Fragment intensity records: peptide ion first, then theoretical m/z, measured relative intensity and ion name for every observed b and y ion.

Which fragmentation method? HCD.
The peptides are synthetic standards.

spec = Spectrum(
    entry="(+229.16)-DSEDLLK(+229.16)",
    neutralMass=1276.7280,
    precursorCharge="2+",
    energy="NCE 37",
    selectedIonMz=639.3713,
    ions={
    345.197: (340, "b1"),
    376.276: (500, "y1"),
    432.229: (90, "b2"),
    489.360: (220, "y2"),
    561.272: (160, "b3"),
    602.444: (470, "y3"),
    676.299: (999, "b4"),
    717.471: (140, "y4"),
    789.383: (380, "b5"),
    846.513: (60, "y5"),
    902.467: (250, "b6"),
    933.545: (230, "y6")
}
)

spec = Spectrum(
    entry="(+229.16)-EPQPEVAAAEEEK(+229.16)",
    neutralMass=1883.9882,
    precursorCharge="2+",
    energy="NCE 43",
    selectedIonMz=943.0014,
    ions={
    359.213: (999, "b1"),
    376.276: (390, "y1"),
    456.266: (200, "b2"),
    505.318: (200, "y2"),
    584.324: (230, "b3"),
    634.361: (140, "y3"),
    681.377: (10, "b4"),
    763.404: (100, "y4"),
    810.419: (110, "b5"),
    834.441: (120, "y5"),
    905.478: (110, "y6"),
    909.488: (40, "b6"),
    976.515: (110, "y7"),
    980.525: (30, "b7"),
    1051.562: (20, "b8"),
    1075.583: (50, "y8"),
    1204.626: (10, "y9"),
    1301.679: (90, "y10"),
    1526.790: (20, "y12")
}
)

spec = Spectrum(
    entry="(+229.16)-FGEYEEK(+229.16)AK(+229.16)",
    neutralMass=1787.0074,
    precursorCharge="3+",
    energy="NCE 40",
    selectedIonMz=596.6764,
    ions={
    376.276: (999, "y1"),
    377.239: (400, "b1"),
    402.789: (360, "y3++"),
    434.260: (160, "b2"),
    447.313: (599, "y2"),
    467.310: (340, "y4++"),
    531.832: (90, "y5++"),
    563.303: (689, "b3"),
    613.363: (290, "y6++"),
    671.358: (220, "b7++"),
    677.885: (70, "y7++"),
    706.395: (609, "y8++"),
    726.366: (260, "b4"),
    804.571: (80, "y3"),
    855.409: (400, "b5"),
    933.613: (80, "y4"),
    984.451: (380, "b6"),
    1062.656: (90, "y5"),
    1225.719: (100, "y6"),
    1411.783: (40, "y8")
}
)

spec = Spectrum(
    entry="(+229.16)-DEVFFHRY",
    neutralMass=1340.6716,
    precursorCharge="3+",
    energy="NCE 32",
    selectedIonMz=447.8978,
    ions={
    238.124: (90, "y3++"),
    311.658: (70, "y4++"),
    338.182: (80, "y2"),
    345.197: (160, "b1"),
    385.193: (40, "y5++"),
    474.240: (999, "b2"),
    475.241: (649, "y3"),
    573.308: (719, "b3"),
    622.310: (629, "y4"),
    720.377: (240, "b4"),
    769.378: (310, "y5"),
    867.445: (30, "b5"),
    868.446: (20, "y6")
}
)

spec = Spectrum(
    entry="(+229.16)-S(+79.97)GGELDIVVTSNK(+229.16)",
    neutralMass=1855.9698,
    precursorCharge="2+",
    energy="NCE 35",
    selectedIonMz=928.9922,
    ions={
    376.276: (999, "y1"),
    397.169: (370, "b1"),
    454.190: (40, "b2"),
    490.319: (310, "y2"),
    511.211: (80, "b3"),
    577.351: (589, "y3"),
    640.254: (180, "b4"),
    678.398: (859, "y4"),
    753.338: (90, "b5"),
    777.467: (609, "y5"),
    868.365: (380, "b6"),
    876.535: (470, "y6"),
    981.449: (140, "b7"),
    989.619: (430, "y7"),
    1080.518: (100, "b8"),
    1104.646: (200, "y8"),
    1179.586: (60, "b9"),
    1217.730: (140, "y9"),
    1460.816: (80, "y12")
}
)

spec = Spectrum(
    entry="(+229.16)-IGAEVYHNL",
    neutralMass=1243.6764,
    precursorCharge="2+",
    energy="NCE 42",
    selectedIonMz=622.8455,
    ions={
    132.102: (10, "y1"),
    246.145: (40, "y2"),
    343.254: (120, "b1"),
    383.204: (60, "y3"),
    400.276: (70, "b2"),
    471.313: (160, "b3"),
    500.277: (10, "b7++"),
    600.355: (999, "b4"),
    699.424: (599, "b5"),
    862.487: (230, "b6")
}
)

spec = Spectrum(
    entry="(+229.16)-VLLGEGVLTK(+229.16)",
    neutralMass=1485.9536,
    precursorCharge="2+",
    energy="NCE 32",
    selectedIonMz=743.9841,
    ions={
    329.239: (989, "b1"),
    376.276: (400, "y1"),
    442.323: (889, "b2"),
    477.323: (420, "y2"),
    555.407: (759, "b3"),
    590.407: (519, "y3"),
    612.428: (220, "b4"),
    689.476: (130, "y4"),
    741.471: (430, "b5"),
    746.497: (579, "y5"),
    798.492: (230, "b6"),
    875.540: (190, "y6"),
    897.561: (400, "b7"),
    932.561: (999, "y7"),
    1010.645: (260, "b8"),
    1045.646: (559, "y8"),
    1111.692: (140, "b9"),
    1158.729: (749, "y9")
}
)

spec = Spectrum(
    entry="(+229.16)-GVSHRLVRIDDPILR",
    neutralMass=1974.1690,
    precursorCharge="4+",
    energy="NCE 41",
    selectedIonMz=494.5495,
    ions={
    175.119: (490, "y1"),
    249.674: (60, "y4++"),
    287.192: (40, "b1"),
    288.203: (80, "y2"),
    378.907: (60, "b8+++"),
    383.730: (60, "b5++"),
    386.260: (110, "b2"),
    401.287: (80, "y3"),
    421.243: (90, "y7++"),
    440.272: (20, "b6++"),
    454.944: (360, "b10+++"),
    455.949: (40, "y11+++"),
    473.292: (190, "b3"),
    489.806: (70, "b7++"),
    493.286: (549, "b11+++"),
    498.340: (999, "y4"),
    525.637: (70, "b12+++"),
    563.332: (40, "b13+++"),
    601.026: (30, "b14+++"),
    605.369: (70, "y10++"),
    610.351: (40, "b4"),
    613.367: (70, "y5"),
    728.394: (30, "y6"),
    841.478: (30, "y7")
}
)

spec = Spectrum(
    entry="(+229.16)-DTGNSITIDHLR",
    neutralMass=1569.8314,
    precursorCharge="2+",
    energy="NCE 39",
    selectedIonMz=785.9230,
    ions={
    175.119: (330, "y1"),
    288.203: (60, "y2"),
    345.197: (310, "b1"),
    425.262: (999, "y3"),
    446.245: (60, "b2"),
    503.266: (40, "b3"),
    540.289: (40, "y4"),
    617.309: (130, "b4"),
    642.325: (90, "b10++"),
    653.373: (30, "y5"),
    704.341: (210, "b5"),
    754.421: (50, "y6"),
    817.425: (140, "b6"),
    867.505: (30, "y7"),
    918.473: (130, "b7"),
    954.537: (30, "y8"),
    1031.557: (40, "b8"),
    1125.601: (50, "y10"),
    1146.584: (290, "b9"),
    1226.649: (150, "y11"),
    1283.643: (40, "b10")
}
)

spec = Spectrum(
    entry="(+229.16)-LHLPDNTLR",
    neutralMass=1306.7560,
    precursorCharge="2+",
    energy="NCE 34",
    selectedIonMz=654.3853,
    ions={
    175.119: (639, "y1"),
    343.254: (759, "b1"),
    480.313: (649, "b2"),
    503.294: (999, "y4"),
    510.787: (130, "b7++"),
    593.397: (619, "b3"),
    715.373: (819, "y6"),
    805.477: (659, "b5"),
    828.457: (410, "y7"),
    965.516: (759, "y8"),
    1020.568: (70, "b7")
}
)

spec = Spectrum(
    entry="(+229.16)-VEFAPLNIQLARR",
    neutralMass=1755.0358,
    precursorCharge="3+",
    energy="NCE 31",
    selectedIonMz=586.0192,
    ions={
    175.119: (436, "y1"),
    322.204: (74, "y5++"),
    329.239: (138, "b1"),
    378.746: (117, "y6++"),
    402.257: (53, "y3"),
    435.767: (96, "y7++"),
    458.281: (213, "b2"),
    515.341: (96, "y4"),
    540.835: (159, "y9++"),
    576.354: (42, "y10++"),
    605.350: (223, "b3"),
    643.400: (170, "y5"),
    649.888: (266, "y11++"),
    676.387: (999, "b4"),
    714.410: (330, "y12++"),
    756.484: (32, "y6"),
    791.469: (617, "b12++"),
    870.527: (42, "y7"),
    886.524: (202, "b6"),
    983.611: (42, "y8"),
    1000.567: (276, "b7"),
    1113.651: (53, "b8")
}
)

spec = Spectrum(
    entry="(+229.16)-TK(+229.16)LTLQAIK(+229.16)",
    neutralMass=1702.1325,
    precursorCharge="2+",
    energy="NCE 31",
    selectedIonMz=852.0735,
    ions={
    331.218: (80, "b1"),
    376.276: (999, "y1"),
    489.360: (290, "y2"),
    508.349: (30, "b5++"),
    560.397: (310, "y3"),
    572.379: (130, "b6++"),
    607.897: (280, "b7++"),
    664.439: (270, "b8++"),
    686.968: (180, "y8++"),
    688.456: (400, "y4"),
    801.560: (370, "b3"),
    902.587: (440, "y6"),
    1015.692: (360, "b5"),
    1143.750: (360, "b6"),
    1214.787: (470, "b7"),
    1327.871: (559, "b8"),
    1372.929: (100, "y8")
}
)